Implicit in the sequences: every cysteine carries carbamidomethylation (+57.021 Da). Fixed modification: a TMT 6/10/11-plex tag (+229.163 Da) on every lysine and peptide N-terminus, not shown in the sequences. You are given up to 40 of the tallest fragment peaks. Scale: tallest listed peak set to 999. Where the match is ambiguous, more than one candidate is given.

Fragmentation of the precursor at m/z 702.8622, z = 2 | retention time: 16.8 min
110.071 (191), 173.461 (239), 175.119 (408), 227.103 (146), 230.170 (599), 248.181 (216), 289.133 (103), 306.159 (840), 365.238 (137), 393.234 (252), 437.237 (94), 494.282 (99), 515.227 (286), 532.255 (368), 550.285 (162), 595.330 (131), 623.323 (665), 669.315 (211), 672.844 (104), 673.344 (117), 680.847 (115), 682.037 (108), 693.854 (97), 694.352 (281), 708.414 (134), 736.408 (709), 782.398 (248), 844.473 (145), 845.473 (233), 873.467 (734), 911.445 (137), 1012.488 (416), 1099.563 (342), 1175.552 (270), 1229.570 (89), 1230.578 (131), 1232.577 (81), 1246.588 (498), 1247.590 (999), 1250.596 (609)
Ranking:
  YTEIHPEMR (near certain)
Mods: only the fixed ones
Monoisotopic mass: 1403.7070 Da
Precursor error: +2.0 ppm
Intensity explained: 68%
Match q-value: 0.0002
Source protein: ADP-ribosyl cyclase/cyclic ADP-ribose hydrolase 1 (CD38, P28907)
Protein positions: 70-78
Organism: Homo sapiens
Measured neutral mass: 1403.710 Da
Fragment assignments: y1 (175.119); y2 (306.159); y4 (532.255); y5 (669.315); y6 (782.398); y7 (911.445); y8 (1012.488); b1 (393.234); b2 (494.282); b3 (623.323); b4 (736.408); b5 (873.467); b5²⁺ (437.237); b7 (1099.563); b7²⁺ (550.285); y2-NH3 (289.133); y4-NH3 (515.227); a1 (365.238); a3 (595.330); a4 (708.414); a5 (845.473); p-H2O²⁺ (693.854); p-NH3²⁺ (694.352); internal PE (227.103); imm(H) (110.071); tag ion (230.170)

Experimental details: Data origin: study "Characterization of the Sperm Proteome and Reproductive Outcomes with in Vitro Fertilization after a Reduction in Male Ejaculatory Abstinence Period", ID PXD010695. Organism of origin: Homo sapiens. The sample: material: sperm from semen; clinical group: normal. The protease used was trypsin. Spectra from Orbitrap Fusion, fragmentation method HCD.